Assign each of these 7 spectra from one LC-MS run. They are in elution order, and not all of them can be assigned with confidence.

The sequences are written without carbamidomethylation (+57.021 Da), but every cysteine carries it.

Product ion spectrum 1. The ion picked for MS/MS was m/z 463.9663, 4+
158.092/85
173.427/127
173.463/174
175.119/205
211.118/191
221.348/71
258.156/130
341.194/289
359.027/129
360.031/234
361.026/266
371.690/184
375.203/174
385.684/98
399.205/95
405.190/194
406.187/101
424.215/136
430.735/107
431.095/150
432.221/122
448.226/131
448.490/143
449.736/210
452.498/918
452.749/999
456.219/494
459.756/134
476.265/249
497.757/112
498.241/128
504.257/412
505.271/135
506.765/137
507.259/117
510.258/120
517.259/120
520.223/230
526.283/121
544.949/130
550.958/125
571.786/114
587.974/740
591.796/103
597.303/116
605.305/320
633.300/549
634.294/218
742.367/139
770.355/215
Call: ARFEEHKNEKDM(+15.99)M(+15.99)R
Posterior probability: 0.65
Competing matches: none of these, probability 0.35
Precursor neutral mass: 1851.836 Da
Annotated peaks: {"y1+": 175.119, "b4+": 504.257, "b5+": 633.300, "b6+": 770.355, "b6++": 385.684, "y1-NH3+": 158.092, "y2-CH4SO+": 258.156, "y3-CH4SO+": 405.190, "y4-CH4SO+": 520.223, "b2-NH3+": 211.118, "b8-NH3++": 498.241, "a4+": 476.265, "a5+": 605.305, "a6+": 742.367}

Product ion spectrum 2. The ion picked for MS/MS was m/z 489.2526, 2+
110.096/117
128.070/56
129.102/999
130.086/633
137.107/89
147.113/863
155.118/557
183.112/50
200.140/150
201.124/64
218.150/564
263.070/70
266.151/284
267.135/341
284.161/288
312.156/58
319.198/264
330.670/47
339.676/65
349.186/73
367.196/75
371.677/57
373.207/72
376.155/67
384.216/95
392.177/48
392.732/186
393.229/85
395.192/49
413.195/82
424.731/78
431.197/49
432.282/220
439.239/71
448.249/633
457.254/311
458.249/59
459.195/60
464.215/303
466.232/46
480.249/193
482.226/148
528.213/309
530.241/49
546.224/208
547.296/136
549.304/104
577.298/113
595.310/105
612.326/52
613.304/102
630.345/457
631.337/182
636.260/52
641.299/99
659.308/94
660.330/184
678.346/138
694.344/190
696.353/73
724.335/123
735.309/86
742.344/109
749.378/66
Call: (+42.01)-EKMDLTAK
Posterior probability: 0.95
Monoisotopic mass: 976.4899 Da
Precursor neutral mass: 976.491 Da
Annotated peaks: {"y1+": 147.113, "y2+": 218.150, "y3+": 319.198, "y4+": 432.282, "y6+": 678.346, "y6++": 339.676, "b3+": 431.197, "b4+": 546.224, "b5+": 659.308, "y1-H2O+": 129.102, "y1-NH3+": 130.086, "y2-H2O+": 200.140, "y2-NH3+": 201.124, "y6-H2O++": 330.670, "b4-H2O+": 528.213, "b5-H2O+": 641.299, "b6-H2O+": 742.344, "b6-H2O++": 371.677, "precursor-H2O++": 480.249}

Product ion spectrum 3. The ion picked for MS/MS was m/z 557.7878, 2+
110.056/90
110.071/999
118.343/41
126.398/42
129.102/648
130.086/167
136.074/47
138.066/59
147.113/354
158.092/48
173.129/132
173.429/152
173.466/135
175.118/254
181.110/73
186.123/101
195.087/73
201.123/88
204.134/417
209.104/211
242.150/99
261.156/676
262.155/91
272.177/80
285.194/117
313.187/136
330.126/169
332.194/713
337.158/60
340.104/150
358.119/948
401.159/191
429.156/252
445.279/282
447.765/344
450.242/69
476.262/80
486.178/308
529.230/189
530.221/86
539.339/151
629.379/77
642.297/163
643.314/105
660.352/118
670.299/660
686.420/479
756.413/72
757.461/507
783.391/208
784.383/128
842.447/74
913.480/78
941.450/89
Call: unidentified
Precursor neutral mass: 1113.561 Da

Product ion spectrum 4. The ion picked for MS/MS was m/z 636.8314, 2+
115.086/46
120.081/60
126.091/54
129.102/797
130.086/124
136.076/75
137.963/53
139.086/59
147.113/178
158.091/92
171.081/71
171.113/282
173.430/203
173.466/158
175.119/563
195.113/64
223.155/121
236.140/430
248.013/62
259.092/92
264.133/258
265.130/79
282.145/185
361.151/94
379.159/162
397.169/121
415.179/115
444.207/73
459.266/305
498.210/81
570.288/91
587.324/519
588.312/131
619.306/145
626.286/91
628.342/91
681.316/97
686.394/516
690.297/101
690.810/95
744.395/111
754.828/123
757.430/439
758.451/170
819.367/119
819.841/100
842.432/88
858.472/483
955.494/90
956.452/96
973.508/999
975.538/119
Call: EK(+42.01)DTAVQGNIR
Posterior probability: 0.90
Competing matches: (+42.01)-EKDTAVQGNIR, probability 0.10
Monoisotopic mass: 1271.6470 Da
Precursor neutral mass: 1271.648 Da
Annotated peaks (first sequence): {"y1+": 175.119, "y4+": 459.266, "y5+": 587.324, "y6+": 686.394, "y7+": 757.430, "y8+": 858.472, "y9+": 973.508, "b3+": 415.179, "y1-NH3+": 158.091, "y9-H2O+": 955.494, "b2-H2O+": 282.145, "b3-H2O+": 397.169, "AV internal": 171.113, "imm K(ac)-NH3": 126.091}

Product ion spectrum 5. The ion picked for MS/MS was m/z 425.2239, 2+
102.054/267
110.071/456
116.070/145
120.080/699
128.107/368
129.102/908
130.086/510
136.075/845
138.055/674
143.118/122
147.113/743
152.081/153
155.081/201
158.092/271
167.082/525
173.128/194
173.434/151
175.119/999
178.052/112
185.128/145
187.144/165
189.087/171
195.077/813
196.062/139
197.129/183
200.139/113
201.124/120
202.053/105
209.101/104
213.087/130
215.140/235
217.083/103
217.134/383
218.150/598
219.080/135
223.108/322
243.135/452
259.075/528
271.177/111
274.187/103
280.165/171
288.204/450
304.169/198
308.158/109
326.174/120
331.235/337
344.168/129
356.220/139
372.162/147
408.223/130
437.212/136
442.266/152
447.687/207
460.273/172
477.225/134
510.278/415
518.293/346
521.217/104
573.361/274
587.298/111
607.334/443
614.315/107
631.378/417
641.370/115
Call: EM(+15.99)LELAK
Posterior probability: 0.95
Monoisotopic mass: 848.4314 Da
Precursor neutral mass: 848.433 Da
Annotated peaks: {"y1+": 147.113, "y2+": 218.150, "y3+": 331.235, "y4+": 460.273, "y5+": 573.361, "y1-H2O+": 129.102, "y1-NH3+": 130.086, "y2-H2O+": 200.139, "y2-NH3+": 201.124, "y4-H2O+": 442.266, "b2-CH4SO+": 213.087, "b2-H2O+": 259.075, "b3-CH4SO+": 326.174, "b3-H2O+": 372.162, "a1+": 102.054, "LEL internal": 356.220}

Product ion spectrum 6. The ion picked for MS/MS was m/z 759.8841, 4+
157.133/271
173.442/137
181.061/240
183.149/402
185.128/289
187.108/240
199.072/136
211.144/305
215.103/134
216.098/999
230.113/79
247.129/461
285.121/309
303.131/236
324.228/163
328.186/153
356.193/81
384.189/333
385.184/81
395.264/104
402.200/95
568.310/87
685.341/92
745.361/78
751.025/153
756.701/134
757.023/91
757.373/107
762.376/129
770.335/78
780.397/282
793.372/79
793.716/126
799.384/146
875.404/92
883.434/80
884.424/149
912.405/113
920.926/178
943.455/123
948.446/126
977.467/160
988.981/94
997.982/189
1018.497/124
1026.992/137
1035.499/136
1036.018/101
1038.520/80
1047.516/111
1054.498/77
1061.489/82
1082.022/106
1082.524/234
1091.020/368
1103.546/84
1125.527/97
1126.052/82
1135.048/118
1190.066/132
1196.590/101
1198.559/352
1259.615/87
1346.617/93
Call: SQSVVEAGTLKHEEKGENENTQPLLALD
Posterior probability: 0.90
Monoisotopic mass: 3035.5047 Da
Precursor neutral mass: 3035.507 Da
Annotated peaks: {"y2+": 247.129, "b2+": 216.098, "b3+": 303.131, "b4+": 402.200, "b19++": 1026.992, "b21+++": 756.701, "b22++": 1198.559, "b22+++": 799.384, "y23-H2O++": 1259.615, "b2-NH3+": 199.072, "b3-H2O+": 285.121, "b4-H2O+": 384.189, "b19-NH3++": 1018.497, "b21-H2O++": 1125.527, "b22-NH3++": 1190.066, "AGT internal": 230.113, "PLL internal": 324.228, "VVE internal": 328.186, "PLLA internal": 395.264}

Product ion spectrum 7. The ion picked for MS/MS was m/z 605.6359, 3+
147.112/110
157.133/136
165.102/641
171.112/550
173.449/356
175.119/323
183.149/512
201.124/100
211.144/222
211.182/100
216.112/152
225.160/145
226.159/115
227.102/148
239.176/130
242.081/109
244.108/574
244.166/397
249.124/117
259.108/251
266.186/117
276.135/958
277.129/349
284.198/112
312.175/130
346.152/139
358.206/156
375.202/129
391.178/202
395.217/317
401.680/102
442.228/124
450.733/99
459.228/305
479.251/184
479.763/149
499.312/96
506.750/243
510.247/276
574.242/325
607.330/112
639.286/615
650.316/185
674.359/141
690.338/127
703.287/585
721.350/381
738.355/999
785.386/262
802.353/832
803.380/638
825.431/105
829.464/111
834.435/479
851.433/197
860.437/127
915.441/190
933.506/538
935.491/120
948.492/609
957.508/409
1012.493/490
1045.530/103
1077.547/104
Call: (+42.01)-LKGWFEPIVEDM(+15.99)HR
Posterior probability: 0.60
Competing matches: LK(+42.01)GWFEPIVEDM(+15.99)HR, probability 0.40
Precursor neutral mass: 1813.886 Da
Annotated peaks (first sequence): {"y1+": 175.119, "y2+": 312.175, "y4+": 574.242, "y5+": 703.287, "y6+": 802.353, "y6++": 401.680, "y7+": 915.441, "y8+": 1012.493, "y8++": 506.750, "b2+": 284.198, "b3++": 171.112, "b5+": 674.359, "b7++": 450.733, "y3-CH4SO+": 395.217, "y4-CH4SO+": 510.247, "y5-CH4SO+": 639.286, "y6-CH4SO+": 738.355, "y8-CH4SO+": 948.492, "b2-H2O+": 266.186, "b6-H2O+": 785.386, "b7-NH3++": 442.228, "GWF internal": 391.178}
Looks chimeric with: FQVLDFTNPK, charge 2, m/z 604.82; its peaks: y1+ 147.112, y2+ 244.166, b2+ 276.135, b3+ 375.202, y6+ 721.350, y7+ 834.435, b7+ 851.433, y8+ 933.506

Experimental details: This one is from Mus musculus. Experimental condition: material: cerebral cortex; treatment: naive (no nerve injury); fraction: 5. Peptides were produced with trypsin as the protease. How were the spectra acquired? On Orbitrap Fusion, using HCD.